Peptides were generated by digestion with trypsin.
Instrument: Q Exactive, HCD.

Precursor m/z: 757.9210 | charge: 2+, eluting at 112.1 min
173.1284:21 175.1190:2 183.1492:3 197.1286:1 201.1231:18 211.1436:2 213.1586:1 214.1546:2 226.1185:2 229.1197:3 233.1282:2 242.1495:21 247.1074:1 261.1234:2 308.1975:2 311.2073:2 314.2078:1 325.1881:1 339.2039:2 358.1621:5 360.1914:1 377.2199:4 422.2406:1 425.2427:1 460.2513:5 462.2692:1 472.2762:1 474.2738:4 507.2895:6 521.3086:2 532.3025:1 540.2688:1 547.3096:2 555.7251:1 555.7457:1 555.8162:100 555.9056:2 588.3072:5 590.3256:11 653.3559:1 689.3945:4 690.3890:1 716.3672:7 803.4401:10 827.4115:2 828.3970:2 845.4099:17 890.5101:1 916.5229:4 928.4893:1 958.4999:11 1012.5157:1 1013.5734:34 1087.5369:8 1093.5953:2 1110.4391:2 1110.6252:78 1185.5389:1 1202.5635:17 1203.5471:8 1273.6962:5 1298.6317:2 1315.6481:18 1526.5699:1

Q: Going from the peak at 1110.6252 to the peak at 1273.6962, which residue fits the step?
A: gap=163.0710; residue=tyrosine (Y); residue mass=163.0633

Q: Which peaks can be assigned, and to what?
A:
175.1190,y1 +R
462.2692,y4 +SLS
590.3256,y6 +GA
689.3945,y7 +V
803.4401,y8 +N
916.5229,y9 +I
1013.5734,y10 +P
507.2895,y10(2+)
1110.6252,y11 +P
555.8162,y11(2+)
1273.6962,y12 +Y
242.1495,b3 +AGI
1093.5953,y11-NH3
547.3096,y11-NH3(2+)
214.1546,a3
173.1284,internal-SL-CO
183.1492,internal-PI-CO
201.1231,internal-SL
211.1436,internal-PI
233.1282,internal-YP-CO
261.1234,internal-YP
308.1975,internal-PPI
325.1881,internal-PIN
422.2406,internal-PPIN
521.3086,internal-PPINV

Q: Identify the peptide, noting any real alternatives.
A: AGIYPPINVGASLSR
Probability correct: 0.99
Runners-up: none

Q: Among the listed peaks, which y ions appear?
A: y1, y4, y6, y7, y8, y9, y10, y11 and y12.

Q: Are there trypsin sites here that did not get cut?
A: Missed sites: 0.

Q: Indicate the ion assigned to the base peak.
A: The signal at m/z 555.8162 corresponds to y11(2+), namely the last 11 residues (PPINVGASLSR), charge 2+.

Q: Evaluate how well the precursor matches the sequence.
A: The theoretical value, m/z 757.9199, yields a relative error of +1.4 ppm.